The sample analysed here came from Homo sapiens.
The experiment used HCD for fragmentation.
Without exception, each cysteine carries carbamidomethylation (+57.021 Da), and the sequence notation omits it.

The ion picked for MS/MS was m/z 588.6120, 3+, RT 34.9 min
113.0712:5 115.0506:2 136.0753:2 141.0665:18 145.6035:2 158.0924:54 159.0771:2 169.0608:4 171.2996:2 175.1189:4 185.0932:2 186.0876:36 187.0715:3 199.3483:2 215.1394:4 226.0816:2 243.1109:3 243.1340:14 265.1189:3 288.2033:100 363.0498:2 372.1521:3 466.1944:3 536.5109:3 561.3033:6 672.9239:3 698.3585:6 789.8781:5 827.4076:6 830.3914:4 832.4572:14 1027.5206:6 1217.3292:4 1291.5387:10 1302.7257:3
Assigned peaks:
y1 175.12
y2 288.20
y5 561.30
y6 698.36
y7 827.41
y9 1027.52
y14++ 789.88
b2 186.09
b3 243.11
b4 372.15
b2-NH3 169.06
b3-NH3 226.08
a2 158.09
int(AS-H2O) 141.07
int(AS) 159.08
int(GE) 187.07
int(LE-CO) 215.14
int(LE) 243.13
int(TY) 265.12
imm Y 136.08
Interpretation: NAGETTYSLEHASDLR (99%)
Mods: none
Monoisotopic mass: 1762.8122 Da
Species: Homo sapiens
Measured neutral mass: 1762.814 Da